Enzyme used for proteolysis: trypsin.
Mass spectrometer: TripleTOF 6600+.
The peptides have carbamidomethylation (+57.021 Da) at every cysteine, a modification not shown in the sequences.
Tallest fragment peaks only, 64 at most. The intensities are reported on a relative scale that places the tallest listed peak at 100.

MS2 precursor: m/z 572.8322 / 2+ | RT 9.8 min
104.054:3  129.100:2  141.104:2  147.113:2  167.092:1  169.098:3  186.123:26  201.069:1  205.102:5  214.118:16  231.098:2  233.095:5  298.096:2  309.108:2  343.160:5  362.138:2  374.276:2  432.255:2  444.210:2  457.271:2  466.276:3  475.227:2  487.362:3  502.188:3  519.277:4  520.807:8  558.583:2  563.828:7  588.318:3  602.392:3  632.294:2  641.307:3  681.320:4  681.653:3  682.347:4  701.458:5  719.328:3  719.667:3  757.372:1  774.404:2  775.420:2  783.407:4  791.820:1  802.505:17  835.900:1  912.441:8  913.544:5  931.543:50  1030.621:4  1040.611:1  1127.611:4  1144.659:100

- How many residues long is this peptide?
  A total of 10 residues.

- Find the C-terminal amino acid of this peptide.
  Lysine (K)

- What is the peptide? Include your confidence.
  1. NVETVDIVKK, probability 0.99

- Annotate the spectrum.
  1144.659 (precursor) | 931.543 (y8) | 186.123 (a2) | 802.505 (y7) | 214.118 (b2) | 563.828 (precursor-H2O^2+) | 343.160 (b3) | 701.458 (y6) | 913.544 (y8-H2O) | 1030.621 (y9) | 466.276 (y8^2+) | 487.362 (y4) | 602.392 (y5) | 147.113 (y1) | 457.271 (y8-H2O^2+) | 231.098 (internal ET) | 374.276 (y3) | 444.210 (b4)

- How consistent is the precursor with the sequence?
  Against the calculated m/z of 572.8322, the error is -0.1 ppm.

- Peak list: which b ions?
  b2, b3 and b4.